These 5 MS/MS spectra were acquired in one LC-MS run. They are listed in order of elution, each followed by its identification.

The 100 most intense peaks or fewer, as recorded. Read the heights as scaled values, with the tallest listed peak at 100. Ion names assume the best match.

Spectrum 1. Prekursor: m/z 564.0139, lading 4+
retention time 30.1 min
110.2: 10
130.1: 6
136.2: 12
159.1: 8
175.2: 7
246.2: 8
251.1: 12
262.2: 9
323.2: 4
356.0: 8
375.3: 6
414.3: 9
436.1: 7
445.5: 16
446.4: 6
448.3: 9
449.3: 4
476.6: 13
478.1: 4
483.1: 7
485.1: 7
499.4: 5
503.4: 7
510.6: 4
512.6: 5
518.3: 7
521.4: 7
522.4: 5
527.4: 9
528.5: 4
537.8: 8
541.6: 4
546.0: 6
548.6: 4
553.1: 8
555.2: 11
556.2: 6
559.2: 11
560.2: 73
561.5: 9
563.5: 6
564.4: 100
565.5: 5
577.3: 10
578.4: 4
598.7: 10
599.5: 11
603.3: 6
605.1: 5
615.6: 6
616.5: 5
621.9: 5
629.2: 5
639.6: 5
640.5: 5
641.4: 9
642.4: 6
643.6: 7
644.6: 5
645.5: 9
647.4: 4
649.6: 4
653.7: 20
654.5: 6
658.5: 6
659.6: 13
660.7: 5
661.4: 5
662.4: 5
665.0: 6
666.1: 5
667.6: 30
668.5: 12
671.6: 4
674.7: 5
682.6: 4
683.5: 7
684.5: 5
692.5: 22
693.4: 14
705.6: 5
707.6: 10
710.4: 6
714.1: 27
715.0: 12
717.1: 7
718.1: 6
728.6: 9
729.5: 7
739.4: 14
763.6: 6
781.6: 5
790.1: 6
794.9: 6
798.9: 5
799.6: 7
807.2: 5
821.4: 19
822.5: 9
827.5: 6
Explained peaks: 175.2 y1+ +R | 262.2 y2+ +S | 448.3 y4+ +GE | 577.3 y5+ +E | 692.5 y6+ +D | 821.4 y7+ +E | 645.5 y11++ | 714.1 y12++ +H | 763.6 y13++ +V | 414.3 b4+ | 527.4 b5+ +L | 641.4 b6+ +N | 728.6 b7+ +S | 827.5 b8+ +V | 483.1 b9++ +H | 667.6 b12++ +CEH | 717.1 b13++ +V | 781.6 b14++ +E | 710.4 b7-H2O+ | 110.2 imm(H) | 528.5 b5+ iso1 | 578.4 y5+ iso1 | 822.5 y7+ iso1
Match: RVSALNSVHCEHVEDEGESR
Assignment confidence: fairly confident, 90%
Other contenders: none

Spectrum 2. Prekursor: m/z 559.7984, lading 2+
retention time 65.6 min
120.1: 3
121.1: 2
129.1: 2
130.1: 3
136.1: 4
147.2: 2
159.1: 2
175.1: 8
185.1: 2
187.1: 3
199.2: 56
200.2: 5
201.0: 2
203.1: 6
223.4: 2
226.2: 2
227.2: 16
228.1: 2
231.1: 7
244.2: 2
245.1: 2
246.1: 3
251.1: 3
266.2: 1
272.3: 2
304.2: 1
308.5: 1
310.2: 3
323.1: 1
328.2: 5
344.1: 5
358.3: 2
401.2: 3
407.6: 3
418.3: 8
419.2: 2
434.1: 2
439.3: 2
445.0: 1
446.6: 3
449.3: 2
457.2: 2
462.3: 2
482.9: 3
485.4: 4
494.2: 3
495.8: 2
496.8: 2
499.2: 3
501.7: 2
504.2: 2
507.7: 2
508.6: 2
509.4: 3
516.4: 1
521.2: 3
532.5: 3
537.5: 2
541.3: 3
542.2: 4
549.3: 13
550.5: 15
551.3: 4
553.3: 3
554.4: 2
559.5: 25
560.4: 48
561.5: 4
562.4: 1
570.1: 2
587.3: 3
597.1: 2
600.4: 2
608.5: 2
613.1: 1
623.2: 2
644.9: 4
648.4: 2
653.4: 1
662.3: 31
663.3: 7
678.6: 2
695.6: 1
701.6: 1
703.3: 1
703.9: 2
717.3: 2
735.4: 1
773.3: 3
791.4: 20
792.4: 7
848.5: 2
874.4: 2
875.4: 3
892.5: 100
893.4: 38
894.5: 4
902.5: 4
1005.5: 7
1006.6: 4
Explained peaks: 175.1 y1+ +R | 418.3 y3+ +NE | 549.3 y4+ +M | 662.3 y5+ +L | 791.4 y6+ +E | 892.5 y7+ +T | 1005.5 y8+ +I | 227.2 b2+ +LI | 328.2 b3+ +T | 401.2 y3-NH3+ | 773.3 y6-H2O+ | 874.4 y7-H2O+ | 875.4 y7-NH3+ | 310.2 b3-H2O+ | 199.2 a2+ | 550.5 parent-H2O++ | 419.2 y3+ iso1 | 663.3 y5+ iso1 | 792.4 y6+ iso1 | 893.4 y7+ iso1 | 1006.6 y8+ iso1
Match: LITELMNER
Assignment confidence: confident, 99%
Other contenders: none
PTMs: none
Calculated mass: 1117.5801 Da
Explained intensity: 58%
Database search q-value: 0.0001

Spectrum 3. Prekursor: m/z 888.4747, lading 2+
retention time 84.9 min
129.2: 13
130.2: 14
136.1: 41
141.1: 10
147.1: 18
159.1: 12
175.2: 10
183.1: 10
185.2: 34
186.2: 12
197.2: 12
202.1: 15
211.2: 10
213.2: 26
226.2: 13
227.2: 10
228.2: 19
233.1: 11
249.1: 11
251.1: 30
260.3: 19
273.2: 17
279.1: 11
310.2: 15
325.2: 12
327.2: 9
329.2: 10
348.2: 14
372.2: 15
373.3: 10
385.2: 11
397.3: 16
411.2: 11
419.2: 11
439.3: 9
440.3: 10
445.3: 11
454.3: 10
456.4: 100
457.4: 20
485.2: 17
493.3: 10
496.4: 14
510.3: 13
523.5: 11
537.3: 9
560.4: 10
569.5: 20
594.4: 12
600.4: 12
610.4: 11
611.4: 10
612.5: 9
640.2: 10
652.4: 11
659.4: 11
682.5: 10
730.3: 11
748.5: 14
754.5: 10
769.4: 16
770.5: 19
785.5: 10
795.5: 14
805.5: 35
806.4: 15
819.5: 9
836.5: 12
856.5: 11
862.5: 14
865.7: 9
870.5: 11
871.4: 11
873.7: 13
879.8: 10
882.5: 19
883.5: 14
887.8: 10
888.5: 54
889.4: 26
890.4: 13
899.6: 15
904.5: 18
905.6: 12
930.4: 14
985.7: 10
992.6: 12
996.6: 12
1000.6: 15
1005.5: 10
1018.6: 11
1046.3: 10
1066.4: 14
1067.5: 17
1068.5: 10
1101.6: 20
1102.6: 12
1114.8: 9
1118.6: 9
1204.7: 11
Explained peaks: 147.1 y1+ +K | 260.3 y2+ +I | 456.4 y4+ +PV | 569.5 y5+ +I | 682.5 y6+ +I | 785.5 y7+ +C | 899.6 y8+ +N | 1000.6 y9+ +T | 1101.6 y10+ +T | 1204.7 y11+ +C | 213.2 b2+ +IV | 485.2 b5+ +SNA | 439.3 y4-NH3+ | 882.5 y8-NH3+ | 397.3 b4-NH3+ | 185.2 a2+ | 1102.6 y10+ iso1
Match: IVSNASCTTNCIIPVIK
Assignment confidence: fairly confident, 90%
Other contenders: none

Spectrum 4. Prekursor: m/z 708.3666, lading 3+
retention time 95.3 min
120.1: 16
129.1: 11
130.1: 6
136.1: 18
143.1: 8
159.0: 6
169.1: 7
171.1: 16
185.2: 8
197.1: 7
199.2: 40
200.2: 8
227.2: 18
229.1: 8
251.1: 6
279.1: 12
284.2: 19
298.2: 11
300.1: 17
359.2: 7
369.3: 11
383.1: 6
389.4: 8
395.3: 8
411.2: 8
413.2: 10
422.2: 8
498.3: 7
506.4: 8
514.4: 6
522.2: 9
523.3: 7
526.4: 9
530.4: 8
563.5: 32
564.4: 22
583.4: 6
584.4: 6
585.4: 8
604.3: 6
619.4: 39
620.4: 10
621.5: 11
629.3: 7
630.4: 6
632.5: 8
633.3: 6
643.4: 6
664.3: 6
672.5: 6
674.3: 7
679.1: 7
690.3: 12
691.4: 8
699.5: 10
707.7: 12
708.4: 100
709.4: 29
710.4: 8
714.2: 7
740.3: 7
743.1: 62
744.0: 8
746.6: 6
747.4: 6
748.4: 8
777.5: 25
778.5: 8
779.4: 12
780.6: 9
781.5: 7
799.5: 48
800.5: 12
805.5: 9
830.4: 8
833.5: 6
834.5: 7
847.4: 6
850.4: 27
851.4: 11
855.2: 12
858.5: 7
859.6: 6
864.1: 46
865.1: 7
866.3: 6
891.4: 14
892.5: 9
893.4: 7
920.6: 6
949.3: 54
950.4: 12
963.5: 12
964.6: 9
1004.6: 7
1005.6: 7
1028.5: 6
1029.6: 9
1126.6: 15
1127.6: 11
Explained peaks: 359.2 y3+ +SPR | 522.2 y4+ +Y | 619.4 y5+ +P | 747.4 y6+ +K | 850.4 y7+ +C | 963.5 y8+ +I | 1126.6 y9+ +Y | 563.5 y9++ | 679.1 y11++ +DD | 743.1 y13++ +GA | 799.5 y14++ +I | 864.1 y15++ +E | 920.6 y16++ +L | 949.3 y17++ +G | 227.2 b2+ +LL | 284.2 b3+ +G | 526.4 b5+ +LE | 833.5 y7-NH3+ | 199.2 a2+ | 621.5 y10++ or b6-H2O+ | 136.1 imm(Y) | 620.4 y5+ iso1 | 851.4 y7+ iso1 | 964.6 y8+ iso1 | 1127.6 y9+ iso1
Match: LLGLEIGADDYICKPYSPR
Assignment confidence: fairly confident, 90%
Other contenders: none

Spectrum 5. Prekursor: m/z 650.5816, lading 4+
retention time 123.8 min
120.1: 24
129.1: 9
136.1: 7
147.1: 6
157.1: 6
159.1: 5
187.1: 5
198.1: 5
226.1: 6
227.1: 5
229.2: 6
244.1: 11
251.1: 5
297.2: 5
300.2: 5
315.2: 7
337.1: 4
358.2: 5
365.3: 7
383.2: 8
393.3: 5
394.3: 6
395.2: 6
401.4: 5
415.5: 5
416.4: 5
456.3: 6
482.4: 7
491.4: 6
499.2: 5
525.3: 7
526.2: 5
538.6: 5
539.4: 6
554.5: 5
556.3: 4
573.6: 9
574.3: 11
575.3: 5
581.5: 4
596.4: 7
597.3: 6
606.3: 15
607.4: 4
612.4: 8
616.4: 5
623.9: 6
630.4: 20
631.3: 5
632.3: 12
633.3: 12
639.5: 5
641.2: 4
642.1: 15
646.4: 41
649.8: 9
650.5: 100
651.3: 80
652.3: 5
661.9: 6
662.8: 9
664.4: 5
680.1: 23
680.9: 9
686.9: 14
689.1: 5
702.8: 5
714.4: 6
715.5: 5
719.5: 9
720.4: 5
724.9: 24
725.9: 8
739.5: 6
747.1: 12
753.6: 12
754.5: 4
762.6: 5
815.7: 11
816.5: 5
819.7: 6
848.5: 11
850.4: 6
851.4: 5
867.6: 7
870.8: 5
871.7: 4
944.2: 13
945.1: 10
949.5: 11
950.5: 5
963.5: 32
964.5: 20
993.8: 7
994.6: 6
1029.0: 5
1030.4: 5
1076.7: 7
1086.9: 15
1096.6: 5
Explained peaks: 147.1 y1+ +K | 491.4 y4+ +KIC | 606.3 y5+ +D | 719.5 y6+ +I | 848.5 y7+ +E | 963.5 y8+ +D | 1076.7 y9+ +I | 661.9 y11++ +VF | 747.1 y13++ +GI | 815.7 y14++ +H | 944.2 y16++ +EQ | 993.8 y17++ +V | 1029.0 y18++ +A | 1086.9 y19++ +D | 724.9 y19+++ | 244.1 b2+ +QD | 315.2 b3+ +A | 554.5 b10++ | 639.5 b12++ +GI | 689.1 b13++ +V | 226.1 b2-H2O+ | 525.3 b5-H2O+ | 680.1 b13-H2O++ | 646.4 parent-H2O++++ | 120.1 imm(F) | 607.4 y5+ iso1 | 720.4 y6+ iso1 | 964.5 y8+ iso1
Match: QDAIDAVEQHGIVFIDEIDKICK
Assignment confidence: fairly confident, 90%
Other contenders: none

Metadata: Digestion was done with trypsin. Data were collected with HCD fragmentation on Orbitrap Fusion. MS2 resolution: low (0.5 m/z tolerance).